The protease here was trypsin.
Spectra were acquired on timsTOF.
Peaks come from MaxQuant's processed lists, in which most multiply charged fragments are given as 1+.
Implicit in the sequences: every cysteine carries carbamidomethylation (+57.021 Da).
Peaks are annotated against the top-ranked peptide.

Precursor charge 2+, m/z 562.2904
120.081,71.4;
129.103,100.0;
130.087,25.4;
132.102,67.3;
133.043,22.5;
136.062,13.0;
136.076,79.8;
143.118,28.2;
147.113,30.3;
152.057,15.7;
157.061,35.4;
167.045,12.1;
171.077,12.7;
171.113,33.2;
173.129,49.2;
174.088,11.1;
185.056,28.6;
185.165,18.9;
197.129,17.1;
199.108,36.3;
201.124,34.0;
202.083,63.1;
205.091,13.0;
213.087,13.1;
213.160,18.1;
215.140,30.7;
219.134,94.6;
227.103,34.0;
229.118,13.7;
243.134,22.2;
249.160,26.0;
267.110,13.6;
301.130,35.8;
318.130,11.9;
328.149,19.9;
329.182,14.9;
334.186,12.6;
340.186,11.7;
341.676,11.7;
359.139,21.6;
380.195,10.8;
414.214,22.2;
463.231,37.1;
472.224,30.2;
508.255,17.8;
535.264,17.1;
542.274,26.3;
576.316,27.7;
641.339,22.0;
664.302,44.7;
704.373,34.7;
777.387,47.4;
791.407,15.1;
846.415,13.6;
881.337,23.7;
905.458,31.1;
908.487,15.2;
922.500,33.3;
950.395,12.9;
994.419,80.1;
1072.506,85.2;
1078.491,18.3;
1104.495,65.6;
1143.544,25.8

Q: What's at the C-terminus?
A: Residue: leucine or isoleucine (L/I).

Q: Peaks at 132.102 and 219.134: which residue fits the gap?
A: A residue mass of 87.032, that of serine (S), matches the observed gap of 87.032.

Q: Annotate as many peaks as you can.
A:
mz,ion
132.10,y1
174.09,a2
185.06,b2-NH3
201.12,y2-H2O
202.08,b2
219.13,y2
329.18,y3-H2O
334.19,PVH internal
380.20,b4-H2O
463.23,PVHE internal
508.26,HEIQ internal
535.26,b5
576.32,PVHEI internal
664.30,b6
704.37,PVHEIQ internal
777.39,b7
905.46,b8
922.50,y8

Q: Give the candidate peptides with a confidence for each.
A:
- SNPVHEIQSL (0.99)

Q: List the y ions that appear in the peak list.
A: y1, y2 and y8.

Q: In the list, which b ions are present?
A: b2, b5, b6, b7 and b8.

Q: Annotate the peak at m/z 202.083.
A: The peak at m/z 202.083 is the ion b2, which here means the first 2 residues (SN), charge 1+.

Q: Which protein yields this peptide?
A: Endoplasmic reticulum resident protein 44 (Erp44, Q9D1Q6), residues 141 to 150.